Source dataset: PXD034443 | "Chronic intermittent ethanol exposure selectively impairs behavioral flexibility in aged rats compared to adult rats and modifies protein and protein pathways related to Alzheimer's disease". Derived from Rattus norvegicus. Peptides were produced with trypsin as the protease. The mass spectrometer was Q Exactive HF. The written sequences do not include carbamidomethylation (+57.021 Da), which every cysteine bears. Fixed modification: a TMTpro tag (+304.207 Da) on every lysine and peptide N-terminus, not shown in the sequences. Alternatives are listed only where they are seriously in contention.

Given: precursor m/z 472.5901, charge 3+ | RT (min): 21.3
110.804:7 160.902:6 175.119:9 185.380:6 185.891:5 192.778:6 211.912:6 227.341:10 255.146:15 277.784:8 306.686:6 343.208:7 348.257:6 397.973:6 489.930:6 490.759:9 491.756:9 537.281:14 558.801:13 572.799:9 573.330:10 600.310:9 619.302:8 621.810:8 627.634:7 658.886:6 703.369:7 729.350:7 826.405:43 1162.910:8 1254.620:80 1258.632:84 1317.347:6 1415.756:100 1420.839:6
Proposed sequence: ERPEEQAPR
Confidence: very strong
Elemental formula: C53[13C]7H99N17[15N]2O20
Monoisotopic mass: 1414.7489 Da
Explained intensity: 42%
Backbone bonds with an ion: 7 of 8
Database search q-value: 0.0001
Precursor neutral mass: 1414.748 Da
Residues whose order the peaks leave open: E5-Q6
Peak labels:
mz,ion
1415.756,p
826.405,y7
255.146,y2-NH3
537.281,b6^2
573.330,b2-NH3
600.310,y5
175.119,y1
491.756,y8^2
572.799,b7^2
729.350,y6
343.208,y3